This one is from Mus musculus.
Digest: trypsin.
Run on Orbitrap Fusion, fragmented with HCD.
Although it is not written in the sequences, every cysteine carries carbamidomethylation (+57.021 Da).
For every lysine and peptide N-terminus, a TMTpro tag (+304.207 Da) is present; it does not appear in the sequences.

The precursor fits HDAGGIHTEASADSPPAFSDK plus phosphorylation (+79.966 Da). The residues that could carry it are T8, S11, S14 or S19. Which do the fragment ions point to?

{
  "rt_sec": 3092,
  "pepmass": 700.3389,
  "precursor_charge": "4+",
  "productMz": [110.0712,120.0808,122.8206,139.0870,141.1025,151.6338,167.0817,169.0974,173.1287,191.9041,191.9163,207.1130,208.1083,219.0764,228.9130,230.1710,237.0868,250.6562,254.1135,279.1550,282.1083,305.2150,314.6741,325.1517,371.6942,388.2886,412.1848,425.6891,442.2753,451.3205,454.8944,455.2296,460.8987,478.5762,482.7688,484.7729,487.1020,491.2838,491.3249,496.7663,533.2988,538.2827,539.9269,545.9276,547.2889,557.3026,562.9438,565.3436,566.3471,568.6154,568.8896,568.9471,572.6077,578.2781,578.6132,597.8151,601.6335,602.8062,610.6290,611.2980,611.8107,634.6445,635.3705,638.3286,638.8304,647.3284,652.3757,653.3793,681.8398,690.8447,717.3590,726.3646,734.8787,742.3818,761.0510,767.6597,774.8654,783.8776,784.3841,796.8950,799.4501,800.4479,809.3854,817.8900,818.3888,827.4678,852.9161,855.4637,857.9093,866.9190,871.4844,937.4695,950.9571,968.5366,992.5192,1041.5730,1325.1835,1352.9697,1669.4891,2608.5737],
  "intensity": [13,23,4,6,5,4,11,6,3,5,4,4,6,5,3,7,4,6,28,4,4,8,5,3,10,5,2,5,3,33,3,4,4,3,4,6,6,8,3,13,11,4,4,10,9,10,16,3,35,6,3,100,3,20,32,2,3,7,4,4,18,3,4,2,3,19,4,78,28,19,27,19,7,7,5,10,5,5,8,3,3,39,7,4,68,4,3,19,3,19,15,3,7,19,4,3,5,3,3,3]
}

With the modification on S14 there is a fit to b11++ at 690.8447, b12++ at 726.3646 and b13++ at 783.8776; with it on S11 there is not. Supporting ion data: y3 at 653.3793, y4 at 800.4479 and y6 at 968.5366. Fit: S14, not S19. Supporting ion data: b10++ at 647.3284, b11++ at 690.8447 and b12++ at 726.3646. Fit: S14, not T8. Site = S14; peptide = HDAGGIHTEASADS(+79.97)PPAFSDK.

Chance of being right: 95%
Marked peaks: 653.38: y3 | 818.39: b14-H3PO4++ | 800.45: y4 | 566.35: y2 | 451.32: y1 | 681.84: b11-H2O++ | 717.36: b12-H2O++ | 120.08: imm(F) | 855.46: b6 | 647.33: b10++ | 690.84: b11++ | 866.92: b15-H3PO4++ | 726.36: b12++ | 968.54: y6 | 611.81: b9++ | 871.48: y5 | 110.07: imm(H) | 496.77: b7++ | 533.30: y7++ | 557.30: b2 | 371.69: b5++ | 547.29: b8++ | 305.22: intact tag | 784.38: b13++ 13C | 742.38: b5 | 602.81: b9-H2O++ | 950.96: b17-H3PO4++ | 169.10: internal-PA | 484.77: y6++ | 141.10: internal-PA-CO | 783.88: b13++ | 314.67: b3++ | 774.87: b13-H2O++ | 827.47: a6 | 279.16: b2++ | 460.90: b11+++ | 538.28: b8-H2O++ | 635.37: y3-H2O | 992.52: b7 | 442.28: b1 | 638.83: b10-H2O++ 13C | 638.33: b10-H2O++